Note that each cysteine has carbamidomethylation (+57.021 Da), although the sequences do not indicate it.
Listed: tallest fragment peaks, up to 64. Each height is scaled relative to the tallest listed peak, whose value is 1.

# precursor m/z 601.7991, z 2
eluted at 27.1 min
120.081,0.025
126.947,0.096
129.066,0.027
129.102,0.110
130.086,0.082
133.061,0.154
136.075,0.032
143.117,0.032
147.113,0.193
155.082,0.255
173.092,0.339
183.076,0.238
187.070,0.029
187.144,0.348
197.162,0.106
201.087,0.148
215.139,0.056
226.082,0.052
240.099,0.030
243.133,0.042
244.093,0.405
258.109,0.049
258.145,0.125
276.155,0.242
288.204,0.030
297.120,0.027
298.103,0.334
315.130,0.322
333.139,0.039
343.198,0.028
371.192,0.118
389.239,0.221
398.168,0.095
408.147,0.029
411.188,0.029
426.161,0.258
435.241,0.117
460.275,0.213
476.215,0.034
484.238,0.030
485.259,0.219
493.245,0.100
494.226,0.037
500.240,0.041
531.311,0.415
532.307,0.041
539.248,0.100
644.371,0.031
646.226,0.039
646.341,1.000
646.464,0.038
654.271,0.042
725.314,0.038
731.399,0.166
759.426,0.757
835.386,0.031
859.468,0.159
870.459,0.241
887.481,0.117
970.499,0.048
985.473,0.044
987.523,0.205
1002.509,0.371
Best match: EADQLDAALEK
Estimated confidence: near certain
Calculated mass: 1201.5826 Da | Mass error: +0.8 ppm | Intensity explained: 73% | Bonds covered: 9 of 10 | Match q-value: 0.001 | Precursor neutral mass: 1201.584 Da
Explained peaks:
147.113: y1
276.155: y2
389.239: y3
460.275: y4
531.311: y5
646.341: y6
759.426: y7
887.481: y8
1002.509: y9
201.087: b2
129.102: y1-H2O
130.086: y1-NH3
258.145: y2-H2O
870.459: y8-NH3
435.241: y8-H2O(2+)
985.473: y9-NH3
493.245: y9-NH3(2+)
183.076: b2-H2O
298.103: b3-H2O
426.161: b4-H2O
539.248: b5-H2O
654.271: b6-H2O
725.314: b7-H2O
173.092: a2
187.070: int. AD
215.139: int. LE-CO
243.133: int. LE
244.093: int. DQ
258.109: int. DAA
315.130: int. ADQ
371.192: int. LDAA

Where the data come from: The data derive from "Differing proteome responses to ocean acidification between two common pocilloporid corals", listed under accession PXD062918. The sample material stems from Stylophora pistillata. The study asks how two pocilloporid corals, Stylophora pistillata and Pocillopora damicornis, adjust their proteomes to ocean acidification. Colonies were kept for about two months in seawater at control (~480 ppm), moderate (~940 ppm) or high (~2800 ppm) pCO2, and whole-body tissue was analysed by label-free quantitative proteomics with three or more replicates per species and treatment. Sample details: material: whole body tissue; treatment: seawater pCO2 ~940 ppm; time: 62 days; medium: seawater at 28 C; method: Q Exactive HF, label-free. The digestion used trypsin. Precursors were fragmented using HCD.